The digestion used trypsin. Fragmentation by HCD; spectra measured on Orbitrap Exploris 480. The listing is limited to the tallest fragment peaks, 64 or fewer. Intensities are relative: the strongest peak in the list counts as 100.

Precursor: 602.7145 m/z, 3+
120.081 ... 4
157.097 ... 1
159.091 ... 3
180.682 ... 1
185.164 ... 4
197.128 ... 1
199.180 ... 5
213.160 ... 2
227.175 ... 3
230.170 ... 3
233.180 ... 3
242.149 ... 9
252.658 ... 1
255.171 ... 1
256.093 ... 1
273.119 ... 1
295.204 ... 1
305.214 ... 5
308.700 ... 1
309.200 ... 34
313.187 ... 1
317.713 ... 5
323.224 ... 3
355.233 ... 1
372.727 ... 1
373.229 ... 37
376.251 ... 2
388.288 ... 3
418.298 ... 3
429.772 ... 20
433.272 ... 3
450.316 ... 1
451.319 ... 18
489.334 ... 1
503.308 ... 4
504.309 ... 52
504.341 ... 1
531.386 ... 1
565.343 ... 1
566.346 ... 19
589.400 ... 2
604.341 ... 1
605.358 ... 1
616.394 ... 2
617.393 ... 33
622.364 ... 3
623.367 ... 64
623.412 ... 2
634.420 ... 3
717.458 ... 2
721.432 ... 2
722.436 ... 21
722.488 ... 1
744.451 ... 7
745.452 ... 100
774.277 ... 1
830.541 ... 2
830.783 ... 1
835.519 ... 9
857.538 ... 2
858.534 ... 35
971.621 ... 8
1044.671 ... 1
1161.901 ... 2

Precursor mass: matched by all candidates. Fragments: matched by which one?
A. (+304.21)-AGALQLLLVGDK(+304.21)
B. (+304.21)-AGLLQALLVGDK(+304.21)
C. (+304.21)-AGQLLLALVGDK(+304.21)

Which one? A, (+304.21)-AGALQLLLVGDK(+304.21). Matched b and y ions per candidate: 12 for A, 9 for B and 9 for C.

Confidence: secure, 99%
Matched peaks:
451.32: y1
566.35: y2
623.37: y3
722.44: y4
835.52: y5
376.25: b1
433.27: b2
504.31: b3
617.39: b4
745.45: b5
858.53: b6
971.62: b7
605.36: y3-H2O
589.40: a4
717.46: a5
830.54: a6
157.10: VG internal
185.16: LV-CO internal
199.18: LL-CO internal
213.16: LV internal
227.18: LL internal
242.15: LQ internal
313.19: ALQ internal
355.23: LQL internal
305.21: whole tag